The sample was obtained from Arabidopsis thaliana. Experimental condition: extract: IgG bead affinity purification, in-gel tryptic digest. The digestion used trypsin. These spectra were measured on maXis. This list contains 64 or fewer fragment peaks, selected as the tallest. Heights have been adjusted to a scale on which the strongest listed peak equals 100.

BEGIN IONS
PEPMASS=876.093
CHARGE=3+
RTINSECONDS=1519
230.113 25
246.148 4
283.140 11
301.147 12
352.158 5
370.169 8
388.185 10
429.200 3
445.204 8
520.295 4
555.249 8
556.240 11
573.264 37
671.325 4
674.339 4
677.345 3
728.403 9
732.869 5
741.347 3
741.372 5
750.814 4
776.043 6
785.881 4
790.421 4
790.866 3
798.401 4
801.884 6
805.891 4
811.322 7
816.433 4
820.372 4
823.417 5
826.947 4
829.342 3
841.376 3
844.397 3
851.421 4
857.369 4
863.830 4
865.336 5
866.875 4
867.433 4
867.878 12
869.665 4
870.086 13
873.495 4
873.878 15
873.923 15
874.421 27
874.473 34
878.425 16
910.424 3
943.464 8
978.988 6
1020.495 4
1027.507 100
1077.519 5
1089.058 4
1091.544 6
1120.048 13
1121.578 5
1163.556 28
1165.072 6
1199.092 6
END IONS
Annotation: y6 = 728.403, y11 = 1163.556, y18 2+ = 943.464, y19 2+ +A = 978.988, y20 2+ +P = 1027.507, y21 2+ +Q = 1091.544, y22 2+ +G = 1120.048, y24 2+ +AS = 1199.092, b3 +SAA = 230.113, b4 +A = 301.147, b5 +S = 388.185, b6 +G = 445.204, b7 +Q = 573.264, b9 +PA = 741.347, y7-NH3 = 798.401, b4-H2O = 283.140, b5-H2O = 370.169, b7-H2O = 555.249, b7-NH3 = 556.240, b13-NH3 = 1121.578, precursor-H2O 3+ = 870.086
Ranked matches:
- SAAASGQPAGQVLHSTSGGM(+15.99)SPQVQTR, 90%
Calculated mass: 2625.2565 Da
Matched intensity: 55%
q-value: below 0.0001